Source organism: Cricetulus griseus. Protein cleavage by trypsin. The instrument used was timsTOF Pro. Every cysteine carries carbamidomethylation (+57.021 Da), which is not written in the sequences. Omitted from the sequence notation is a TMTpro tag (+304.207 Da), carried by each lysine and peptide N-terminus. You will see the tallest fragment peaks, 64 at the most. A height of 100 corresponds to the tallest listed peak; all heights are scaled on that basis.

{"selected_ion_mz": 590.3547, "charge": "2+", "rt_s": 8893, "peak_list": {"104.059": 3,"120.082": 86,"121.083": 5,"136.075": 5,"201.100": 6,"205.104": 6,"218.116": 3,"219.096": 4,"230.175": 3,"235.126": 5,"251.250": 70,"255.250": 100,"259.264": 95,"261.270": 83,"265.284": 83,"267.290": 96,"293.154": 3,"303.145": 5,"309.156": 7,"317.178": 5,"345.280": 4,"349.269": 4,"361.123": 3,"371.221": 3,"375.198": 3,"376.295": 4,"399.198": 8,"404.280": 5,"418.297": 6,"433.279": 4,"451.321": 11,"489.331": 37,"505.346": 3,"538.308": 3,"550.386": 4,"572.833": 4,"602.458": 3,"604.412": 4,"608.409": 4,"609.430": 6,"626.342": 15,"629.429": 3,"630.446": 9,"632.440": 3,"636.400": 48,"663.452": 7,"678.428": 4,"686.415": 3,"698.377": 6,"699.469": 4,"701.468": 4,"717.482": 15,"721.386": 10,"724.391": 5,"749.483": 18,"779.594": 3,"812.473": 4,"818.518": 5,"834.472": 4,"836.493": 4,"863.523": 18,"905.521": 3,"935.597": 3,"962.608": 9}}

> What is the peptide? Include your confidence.
LAFLNVQA
Chance of being right: 98%

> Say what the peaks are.
218.116: y2
317.178: y3
418.297: b1
489.331: b2
636.400: b3
749.483: b4
863.523: b5
962.608: b6
608.409: a3
375.198: internal FLN
120.082: immonium F

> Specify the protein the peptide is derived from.
Glycerol-3-phosphate dehydrogenase (Gpd2, G3HT22), residues 558 to 565.

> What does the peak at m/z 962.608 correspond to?
You are looking at b6 at m/z 962.608, which corresponds to the first 6 residues (LAFLNV), charge 1+.

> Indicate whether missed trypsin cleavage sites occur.
No site was missed.